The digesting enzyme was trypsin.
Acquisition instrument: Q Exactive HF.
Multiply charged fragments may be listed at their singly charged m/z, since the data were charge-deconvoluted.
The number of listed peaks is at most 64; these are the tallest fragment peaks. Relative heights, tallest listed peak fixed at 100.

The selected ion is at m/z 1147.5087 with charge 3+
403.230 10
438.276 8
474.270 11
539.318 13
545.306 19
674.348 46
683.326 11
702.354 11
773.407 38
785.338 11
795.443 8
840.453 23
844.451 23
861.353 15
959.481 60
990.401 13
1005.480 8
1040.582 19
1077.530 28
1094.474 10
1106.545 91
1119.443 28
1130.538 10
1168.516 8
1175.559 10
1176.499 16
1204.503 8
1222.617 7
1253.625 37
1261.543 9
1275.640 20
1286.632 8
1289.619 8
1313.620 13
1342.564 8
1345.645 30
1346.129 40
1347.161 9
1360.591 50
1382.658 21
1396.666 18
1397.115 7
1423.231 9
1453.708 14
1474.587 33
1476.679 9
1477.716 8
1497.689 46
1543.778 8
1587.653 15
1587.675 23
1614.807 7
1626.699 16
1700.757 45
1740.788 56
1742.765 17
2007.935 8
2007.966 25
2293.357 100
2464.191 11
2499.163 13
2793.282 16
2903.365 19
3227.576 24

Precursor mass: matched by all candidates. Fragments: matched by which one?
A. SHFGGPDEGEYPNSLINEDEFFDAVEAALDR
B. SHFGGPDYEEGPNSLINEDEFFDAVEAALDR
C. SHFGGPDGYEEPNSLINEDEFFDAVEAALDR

The peptide is SHFGGPDYEEGPNSLINEDEFFDAVEAALDR (B). b and y ions that find a matching peak: 17 for A, 19 for B and 17 for C.

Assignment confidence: 99%
Peak assignments: 403.230 y3, 474.270 y4, 545.306 y5, 674.348 y6, 683.326 y12-NH3++, 773.407 y7, 785.338 b15-H2O++, 844.451 y8, 861.353 b8, 959.481 y9, 990.401 b9, 1094.474 b20++, 1106.545 y10, 1119.443 b10, 1253.625 y11, 1382.658 y12, 1474.587 b14, 1497.689 y13, 1587.675 b15, 1700.757 b16, 1740.788 y15